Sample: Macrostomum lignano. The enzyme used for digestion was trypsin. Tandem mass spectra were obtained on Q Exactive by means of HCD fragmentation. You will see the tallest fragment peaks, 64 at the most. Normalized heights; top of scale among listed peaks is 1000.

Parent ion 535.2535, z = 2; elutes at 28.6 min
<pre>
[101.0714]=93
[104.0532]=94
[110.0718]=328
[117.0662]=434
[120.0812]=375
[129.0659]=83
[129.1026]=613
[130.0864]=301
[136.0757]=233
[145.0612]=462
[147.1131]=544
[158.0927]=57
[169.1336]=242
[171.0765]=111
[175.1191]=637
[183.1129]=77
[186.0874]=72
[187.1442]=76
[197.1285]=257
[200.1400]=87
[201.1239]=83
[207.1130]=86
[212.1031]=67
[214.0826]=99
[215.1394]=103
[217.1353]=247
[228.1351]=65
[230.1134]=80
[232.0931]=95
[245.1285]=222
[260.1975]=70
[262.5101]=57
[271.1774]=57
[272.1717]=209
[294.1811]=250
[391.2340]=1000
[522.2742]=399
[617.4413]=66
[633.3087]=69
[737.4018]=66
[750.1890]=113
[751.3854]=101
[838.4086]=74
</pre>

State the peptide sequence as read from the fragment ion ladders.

The 2+ precursor at m/z 535.2535 corresponds to a neutral mass of 1068.492 Da.

y ladder from the C-terminus, baseline water + proton = 19.018:
y1 147.1131: +128.0953 = K
y2 294.1811: +147.0680 = F
y3 391.2340: +97.0529 = P
y4 522.2742: +131.0402 = M
y6 751.3854: +229.1112 = possibly Q + T (order not shown)
y7 838.4086: +87.0232 = S
Whole peptide (MH+) minus the last y ion: 231.09 = residues left unassigned

b ions: N-terminus first, starting mass one proton (1.007):
b2 145.0612: +144.0539 = possibly G + S (order not shown)
b3 232.0931: +87.0319 = S

Putting the steps together: (144.0539 Da)SS(229.1112 Da)MPFK. This is not a full sequence.

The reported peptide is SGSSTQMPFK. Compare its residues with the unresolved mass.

144.0539 = SG (calculated 144.053)
229.1112 = TQ (calculated 229.106)
The peptide's calculated mass is 1068.491 Da.

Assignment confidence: secure, 99%
What each peak is:
imm. Q: 101.0714
imm. M: 104.0532
a2: 117.0662
imm. F: 120.0812
y1-H2O: 129.1026
y1-NH3: 130.0864
b2: 145.0612
y1: 147.1131
int TQ-H2O: 212.1031
b3-H2O: 214.0826
int PF-CO: 217.1353
int TQ: 230.1134
b3: 232.0931
int PF: 245.1285
y2: 294.1811
y3: 391.2340
y4: 522.2742
y5-NH3: 633.3087
y6: 751.3854
y7: 838.4086